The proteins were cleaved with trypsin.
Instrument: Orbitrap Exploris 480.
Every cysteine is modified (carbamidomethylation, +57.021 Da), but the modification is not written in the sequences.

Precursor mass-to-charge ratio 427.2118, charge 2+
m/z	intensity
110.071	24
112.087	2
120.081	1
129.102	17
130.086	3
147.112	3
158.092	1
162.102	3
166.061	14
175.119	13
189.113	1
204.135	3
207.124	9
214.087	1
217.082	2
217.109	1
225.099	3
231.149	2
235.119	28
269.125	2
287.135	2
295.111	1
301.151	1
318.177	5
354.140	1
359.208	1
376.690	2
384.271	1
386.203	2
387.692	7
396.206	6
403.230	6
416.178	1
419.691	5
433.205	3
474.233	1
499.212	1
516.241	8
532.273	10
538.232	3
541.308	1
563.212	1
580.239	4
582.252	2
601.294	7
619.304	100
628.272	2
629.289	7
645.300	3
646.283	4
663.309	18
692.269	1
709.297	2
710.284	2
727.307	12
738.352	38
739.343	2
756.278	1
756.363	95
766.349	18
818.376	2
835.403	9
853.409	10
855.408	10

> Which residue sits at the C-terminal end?
Arginine (R).

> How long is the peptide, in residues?
7 amino acid residues.

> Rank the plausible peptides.
PHSEVER (prob. 0.99)

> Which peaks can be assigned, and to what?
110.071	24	immonium H
112.087	2	immonium R-17
120.081	1	none
129.102	17	none
130.086	3	none
147.112	3	none
158.092	1	y(1)-17
162.102	3	none
166.061	14	none
175.119	13	y(1)
189.113	1	none
204.135	3	none
207.124	9	a(2)
214.087	1	none
217.082	2	internal SE
217.109	1	b(2)-18
225.099	3	internal HS
231.149	2	none
235.119	28	b(2)
269.125	2	none
287.135	2	y(2)-17
295.111	1	none
301.151	1	y(5)-18^2+
318.177	5	none
354.140	1	internal HSE
359.208	1	none
376.690	2	none
384.271	1	none
386.203	2	y(3)-17
387.692	7	none
396.206	6	none
403.230	6	y(3)
416.178	1	none
419.691	5	none
433.205	3	none
474.233	1	none
499.212	1	none
516.241	8	none
532.273	10	y(4)
538.232	3	none
541.308	1	none
563.212	1	none
580.239	4	none
582.252	2	none
601.294	7	y(5)-18
619.304	100	y(5)
628.272	2	none
629.289	7	none
645.300	3	none
646.283	4	none
663.309	18	none
692.269	1	none
709.297	2	none
710.284	2	none
727.307	12	none
738.352	38	y(6)-18
739.343	2	y(6)-17
756.278	1	none
756.363	95	y(6)
766.349	18	none
818.376	2	none
835.403	9	none
853.409	10	none
855.408	10	none

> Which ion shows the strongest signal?
The ion y(5) accounts for m/z 619.304: the last 5 residues (SEVER), charge 1+.

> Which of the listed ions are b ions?
b2.